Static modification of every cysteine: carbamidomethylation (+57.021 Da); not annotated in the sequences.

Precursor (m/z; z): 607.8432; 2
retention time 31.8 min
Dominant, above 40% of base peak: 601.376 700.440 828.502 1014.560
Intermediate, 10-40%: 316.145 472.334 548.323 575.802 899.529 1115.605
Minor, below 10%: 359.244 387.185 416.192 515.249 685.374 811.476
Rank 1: VTDAQVEIAIR (almost certain, 99%)
Modifications: none
Mass error: +4.3 ppm
Intensity explained: 87%
Neutral mass: 1213.672 Da
Residues whose order the peaks leave open: E7-I8, A9-R11
Interpreted peaks: 316.15: b3, 359.24: y3, 387.19: b4, 515.25: b5, 601.38: y5, 700.44: y6, 811.48: y7-NH3, 828.50: y7, 899.53: y8, 1014.56: y9, 1115.61: y10

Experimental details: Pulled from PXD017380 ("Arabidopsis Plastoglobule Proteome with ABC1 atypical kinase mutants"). Sample origin: Arabidopsis thaliana. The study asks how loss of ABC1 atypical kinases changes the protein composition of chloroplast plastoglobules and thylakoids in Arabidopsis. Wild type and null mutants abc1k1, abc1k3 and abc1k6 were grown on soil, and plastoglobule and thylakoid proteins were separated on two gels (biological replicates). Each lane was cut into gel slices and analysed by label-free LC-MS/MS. Experimental condition: strain: Col-0; time: 2.5 weeks growth; medium: soil, 16 hour photoperiod. Peptides were generated by digestion with trypsin. The mass spectrometer used for acquisition was Q Exactive.